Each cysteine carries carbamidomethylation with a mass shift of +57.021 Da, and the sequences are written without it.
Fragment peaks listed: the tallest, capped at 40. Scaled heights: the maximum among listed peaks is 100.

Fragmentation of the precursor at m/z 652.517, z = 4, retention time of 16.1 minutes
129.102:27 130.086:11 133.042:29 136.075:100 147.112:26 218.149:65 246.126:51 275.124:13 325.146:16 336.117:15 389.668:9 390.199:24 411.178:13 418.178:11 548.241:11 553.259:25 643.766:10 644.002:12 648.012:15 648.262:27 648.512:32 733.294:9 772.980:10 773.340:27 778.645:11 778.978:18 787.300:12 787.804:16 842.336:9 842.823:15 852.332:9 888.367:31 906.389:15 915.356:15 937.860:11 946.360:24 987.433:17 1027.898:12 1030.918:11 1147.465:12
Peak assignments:
m/z 147.112: y1+ +K
m/z 218.149: y2+ +A
m/z 390.199: y4+ +GD
m/z 553.259: y5+ +Y
m/z 773.340: y7+ +GY
m/z 888.367: y8+ +D
m/z 987.433: y9+ +V
m/z 1147.465: y10+ +C
m/z 787.300: y13++ +CEH
m/z 915.356: y16++ +GAQ
m/z 778.645: y20+++
m/z 411.178: b3+ +CLH
m/z 548.241: b4+ +H
m/z 325.146: b5++ +T
m/z 389.668: b6++ +E
m/z 418.178: b7++ +G
m/z 906.389: b8+ +A
m/z 946.360: b16++
m/z 1027.898: b17++ +Y
m/z 129.102: y1-H2O+
m/z 130.086: y1-NH3+
m/z 842.336: y14-H2O++
m/z 842.823: y14-NH3++
m/z 937.860: b16-NH3++
m/z 133.042: a1+
m/z 246.126: a2+
m/z 648.012: precursor-H2O++++
m/z 648.262: precursor-NH3++++
m/z 275.124: internal-HH
m/z 336.117: internal-DGY
m/z 136.075: immonium Y
m/z 648.512: precursor-NH3++++ isotope
m/z 778.978: y20+++ isotope
m/z 787.804: y13++ isotope
Sequence: CLHHTEGAQCEHCVDGYYGDAK
P(correct): 99%
Modifications: only the fixed ones
Formula: C107H155N33O38S3
Theoretical neutral mass: 2606.0373 Da
Cleavages seen: 17 of 21
Observed mass: 2606.039 Da
Order not fixed by the main ion series: C1-L2, C10-H12, G19-D20

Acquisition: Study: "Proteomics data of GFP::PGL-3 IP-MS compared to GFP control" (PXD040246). Sample: Caenorhabditis elegans. Proteolysis: trypsin. MS2 spectra: HCD, acquired on Orbitrap Exploris 480.